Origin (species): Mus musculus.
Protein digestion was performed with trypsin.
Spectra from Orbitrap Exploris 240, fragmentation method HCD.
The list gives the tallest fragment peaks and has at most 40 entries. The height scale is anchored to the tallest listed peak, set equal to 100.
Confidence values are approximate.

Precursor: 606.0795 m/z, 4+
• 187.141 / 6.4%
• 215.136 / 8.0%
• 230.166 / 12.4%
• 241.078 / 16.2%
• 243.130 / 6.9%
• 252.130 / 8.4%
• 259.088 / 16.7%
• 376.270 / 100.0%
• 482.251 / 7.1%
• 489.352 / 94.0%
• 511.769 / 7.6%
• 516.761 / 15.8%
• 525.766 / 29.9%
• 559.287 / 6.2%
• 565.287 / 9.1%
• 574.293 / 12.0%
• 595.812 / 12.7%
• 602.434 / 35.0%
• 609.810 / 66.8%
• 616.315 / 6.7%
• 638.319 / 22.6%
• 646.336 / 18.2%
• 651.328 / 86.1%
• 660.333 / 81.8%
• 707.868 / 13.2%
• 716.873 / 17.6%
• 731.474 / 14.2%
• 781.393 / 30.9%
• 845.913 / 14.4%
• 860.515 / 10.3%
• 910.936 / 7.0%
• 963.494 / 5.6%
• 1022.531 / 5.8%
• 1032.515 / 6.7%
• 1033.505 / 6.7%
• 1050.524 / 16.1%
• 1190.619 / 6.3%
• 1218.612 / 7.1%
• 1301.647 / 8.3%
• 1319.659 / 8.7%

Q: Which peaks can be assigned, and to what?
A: 187.141 internal-TI-CO; 215.136 internal-TI; 230.166 intact tag; 241.078 internal-EE-H2O; 243.130 internal-IE; 259.088 internal-EE; 376.270 y1; 482.251 b6^2+; 489.352 y2; 516.761 b7-H2O^2+; 525.766 b7^2+; 565.287 b8-H2O^2+; 574.293 b8^2+; 602.434 y3; 609.810 b9^2+; 616.315 b3; 651.328 b10-H2O^2+; 660.333 b10^2+; 707.868 b11-H2O^2+; 716.873 b11^2+; 731.474 y4; 781.393 b12^2+; 845.913 b13^2+; 860.515 y5; 963.494 b6; 1022.531 a7; 1032.515 b7-H2O; 1033.505 b7-NH3; 1050.524 b7; 1190.619 a9; 1218.612 b9; 1301.647 b10-H2O; 1319.659 b10

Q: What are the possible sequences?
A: [TMT6plex]-DRDVTFSPATIEEELIK[TMT6plex]
Estimated probability: 0.99